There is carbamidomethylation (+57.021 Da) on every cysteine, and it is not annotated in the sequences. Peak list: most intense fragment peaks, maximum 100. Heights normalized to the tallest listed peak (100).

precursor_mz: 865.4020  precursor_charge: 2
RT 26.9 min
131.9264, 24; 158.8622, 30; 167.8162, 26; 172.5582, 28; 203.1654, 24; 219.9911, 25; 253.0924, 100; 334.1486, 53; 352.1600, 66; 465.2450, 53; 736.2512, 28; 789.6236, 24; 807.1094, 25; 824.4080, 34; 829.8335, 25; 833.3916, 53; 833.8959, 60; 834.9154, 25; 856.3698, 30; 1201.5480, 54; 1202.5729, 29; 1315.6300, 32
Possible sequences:
1) HDVLSEYGEHM[Oxidation]IQR, 0.60
2) none of these, 0.40
Measured neutral mass: 1728.789 Da
What each peak is:
253.0924,b2
334.1486,b3-18
352.1600,b3
465.2450,b4

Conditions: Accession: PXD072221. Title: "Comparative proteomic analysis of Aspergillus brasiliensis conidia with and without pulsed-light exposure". This sample is of Aspergillus brasiliensis CBS 101740 origin. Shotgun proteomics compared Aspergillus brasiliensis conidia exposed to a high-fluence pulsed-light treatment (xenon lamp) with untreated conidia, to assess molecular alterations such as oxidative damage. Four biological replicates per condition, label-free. Experimental condition: strain: CBS 101740; material: conidia; treatment: pulsed light; dose: 1.24 J/cm2. The proteins were cleaved with trypsin. The spectra were recorded on Q Exactive HF.